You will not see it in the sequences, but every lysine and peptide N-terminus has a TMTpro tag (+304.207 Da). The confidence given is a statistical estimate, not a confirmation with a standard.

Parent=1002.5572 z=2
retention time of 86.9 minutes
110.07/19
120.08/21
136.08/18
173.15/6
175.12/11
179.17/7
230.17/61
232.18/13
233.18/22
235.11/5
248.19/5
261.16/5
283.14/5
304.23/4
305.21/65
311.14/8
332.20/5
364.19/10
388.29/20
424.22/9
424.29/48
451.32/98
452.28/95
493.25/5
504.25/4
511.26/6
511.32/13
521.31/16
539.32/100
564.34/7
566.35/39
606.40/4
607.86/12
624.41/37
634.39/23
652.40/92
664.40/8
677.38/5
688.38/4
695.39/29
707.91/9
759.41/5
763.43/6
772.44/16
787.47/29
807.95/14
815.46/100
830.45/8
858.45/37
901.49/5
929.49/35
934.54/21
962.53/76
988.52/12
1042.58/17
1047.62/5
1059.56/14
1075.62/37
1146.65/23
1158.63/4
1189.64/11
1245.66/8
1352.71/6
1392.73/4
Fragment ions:
451.32 → y(1) +K
566.35 → y(2) +D
695.39 → y(3) +E
858.45 → y(4) +Y
929.49 → y(5) +A
1042.58 → y(6) +L
1189.64 → y(7) +F
1352.71 → y(8) +Y
452.28 → b(1) +F
539.32 → b(2) +S
652.40 → b(3) +L
815.46 → b(4) +Y
962.53 → b(5) +F
1075.62 → b(6) +L
1146.65 → b(7) +A
677.38 → y(3)-18
521.31 → b(2)-18
634.39 → b(3)-18
424.29 → a(1)
511.32 → a(2)
624.41 → a(3)
787.47 → a(4)
934.54 → a(5)
1047.62 → a(6)
235.11 → internal AY
261.16 → internal FL
283.14 → internal YF-28
311.14 → internal YF
332.20 → internal FLA
364.19 → internal SLY
424.22 → internal LYF
511.26 → internal SLYF
120.08 → Imm-F
136.08 → Imm-Y
305.21 → cleaved tag
Suggested sequence: FSLYFLAYEDK
Chance of being right: 0.99
Modified residues: only the fixed ones
Precursor error: +4.9 ppm
Intensity explained: 78%
Cleavages seen: 10 of 10
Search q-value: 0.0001
From protein: Lactoylglutathione lyase (Glo1, Q9CPU0)
Protein's organism: Mus musculus
Observed mass: 2003.100 Da
Residues whose order the peaks leave open: none

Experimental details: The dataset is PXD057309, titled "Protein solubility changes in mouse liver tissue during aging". The sample analysed here came from Mus musculus. The study examines how protein solubility changes in mouse liver with age, profiling soluble and insoluble (insolubilome) protein fractions. Liver tissue fractions from mice of different ages were TMT 18-plex labelled, pooled and fractionated, so each run holds all conditions. Conditions of this sample: run type: fraction series; material: liver; fraction: 15. Digestion enzyme: trypsin. Measured on Orbitrap Exploris 480 (HCD).